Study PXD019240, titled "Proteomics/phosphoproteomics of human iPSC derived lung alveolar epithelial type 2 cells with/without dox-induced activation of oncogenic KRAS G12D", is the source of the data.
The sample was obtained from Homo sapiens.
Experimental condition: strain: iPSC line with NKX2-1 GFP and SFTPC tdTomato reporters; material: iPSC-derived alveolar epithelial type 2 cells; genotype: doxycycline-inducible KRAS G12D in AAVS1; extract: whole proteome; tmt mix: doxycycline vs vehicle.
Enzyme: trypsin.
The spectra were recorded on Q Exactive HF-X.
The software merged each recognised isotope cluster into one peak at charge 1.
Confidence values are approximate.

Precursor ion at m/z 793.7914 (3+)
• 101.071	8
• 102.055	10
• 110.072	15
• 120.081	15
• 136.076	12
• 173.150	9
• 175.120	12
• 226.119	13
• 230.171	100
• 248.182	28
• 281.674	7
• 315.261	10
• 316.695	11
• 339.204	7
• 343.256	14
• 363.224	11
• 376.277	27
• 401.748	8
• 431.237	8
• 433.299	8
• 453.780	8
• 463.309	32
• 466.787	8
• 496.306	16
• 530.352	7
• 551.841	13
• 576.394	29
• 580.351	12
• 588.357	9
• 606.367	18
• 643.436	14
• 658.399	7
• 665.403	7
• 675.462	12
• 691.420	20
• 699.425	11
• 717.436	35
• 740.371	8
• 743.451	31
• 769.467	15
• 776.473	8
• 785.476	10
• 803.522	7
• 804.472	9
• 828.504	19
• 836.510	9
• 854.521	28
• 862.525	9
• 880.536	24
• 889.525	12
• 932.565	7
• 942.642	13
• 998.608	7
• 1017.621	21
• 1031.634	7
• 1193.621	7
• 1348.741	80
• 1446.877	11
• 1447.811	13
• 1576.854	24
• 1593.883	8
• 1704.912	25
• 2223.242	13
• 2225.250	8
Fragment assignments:
- y(1)+ +K(+229.16), 376.277
- y(2)+ +S, 463.309
- y(3)+ +L, 576.394
- y(4)+ +V, 675.462
- y(5)+ +Q, 803.522
- y(6)+ +E, 932.565
- y(6)++, 466.787
- y(7)+ +V, 1031.634
- b(1)+ +(+229.16)-I, 343.256
- b(4)+ +LK(+229.16)E, 942.642
- b(7)+ +MC(+57.02)D, 1348.741
- b(8)+ +V, 1447.811
- b(9)+ +E, 1576.854
- b(10)+ +Q, 1704.912
- a(1)+, 315.261
- immonium Q, 101.071
- immonium E, 102.055
- intact tag, 230.171
Call: (+229.16)-ILK(+229.16)EMC(+57.02)DVEQVLSK(+229.16) [0.99]
Molecular formula: C96[13C]12H186N21[15N]3O30S2
Monoisotopic mass: 2378.3522 Da
Error: +0.1 ppm
Share of listed intensity explained: 42%
Bonds covered: 9 of 13
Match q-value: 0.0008
Source protein: Chromosome-associated kinesin KIF4A (KIF4A, O95239)
Observed mass: 2378.352 Da
Order not shown by the fragments: L2-E4, M5-D7